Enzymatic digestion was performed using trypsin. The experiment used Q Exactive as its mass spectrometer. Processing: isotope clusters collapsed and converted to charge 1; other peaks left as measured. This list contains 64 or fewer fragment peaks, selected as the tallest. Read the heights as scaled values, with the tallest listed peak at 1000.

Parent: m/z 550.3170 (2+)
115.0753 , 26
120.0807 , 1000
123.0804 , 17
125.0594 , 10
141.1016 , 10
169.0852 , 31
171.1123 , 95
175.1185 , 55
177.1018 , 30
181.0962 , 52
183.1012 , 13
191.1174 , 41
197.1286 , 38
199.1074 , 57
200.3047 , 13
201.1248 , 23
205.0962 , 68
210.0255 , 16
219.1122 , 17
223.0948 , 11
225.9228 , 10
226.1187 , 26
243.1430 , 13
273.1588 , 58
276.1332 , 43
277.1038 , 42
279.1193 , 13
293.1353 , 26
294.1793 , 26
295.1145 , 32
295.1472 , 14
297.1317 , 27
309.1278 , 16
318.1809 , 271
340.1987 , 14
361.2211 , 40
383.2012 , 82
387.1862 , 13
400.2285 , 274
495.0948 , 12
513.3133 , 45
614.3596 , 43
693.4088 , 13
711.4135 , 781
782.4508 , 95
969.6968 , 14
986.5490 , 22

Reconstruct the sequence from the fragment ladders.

The precursor ion at m/z 550.3170 carries charge 2+, so its neutral mass is 1098.619 Da.

y-ion series, C-terminus onward, starting at 19.018 (water plus a proton):
y1 175.1185: +156.1007 = R
y? 400.2285: +225.1100 = a mass that would fit P + Q
y? 513.3133: +113.0848 = L/I
y? 614.3596: +101.0463 = T
y? 711.4135: +97.0539 = P
y? 782.4508: +71.0373 = A
y? 986.5490: +204.0982 = a mass that would fit F + G
MH+ - last y ion: 113.08 = L/I

b series read N-terminus first; origin at a proton (1.007):
b2 171.1123: +170.1050 = a mass that would fit A + V, or G + L/I
b3 318.1809: +147.0686 = F

b 171.1123 plus y 986.5490 differs from the neutral mass plus two protons by 57.03 = G

So far the sequence reads LGFAPTL{225.1100}R, with masses in place of the unread parts. Mass does not tell L from I, so L stands for either.

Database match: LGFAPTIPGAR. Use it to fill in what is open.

- PGA: calculated 225.111, observed 225.1100
Whole peptide: calculated 1098.619 Da, measured 1098.619.

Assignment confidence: 99%
Peak annotations:
F immonium: 120.0807
y7: 711.4135
y4: 400.2285
b3: 318.1809
b2: 171.1123
y8: 782.4508
y4-NH3: 383.2012
internal-GF: 205.0962
internal-PT: 199.1074
y1: 175.1185
internal-PT-H2O: 181.0962
y5: 513.3133
y6: 614.3596
internal-GFA: 276.1332
internal-FA-CO: 191.1174
internal-GF-CO: 177.1018
internal-PGA: 226.1187
y10: 986.5490
internal-FA: 219.1122
y7-H2O: 693.4088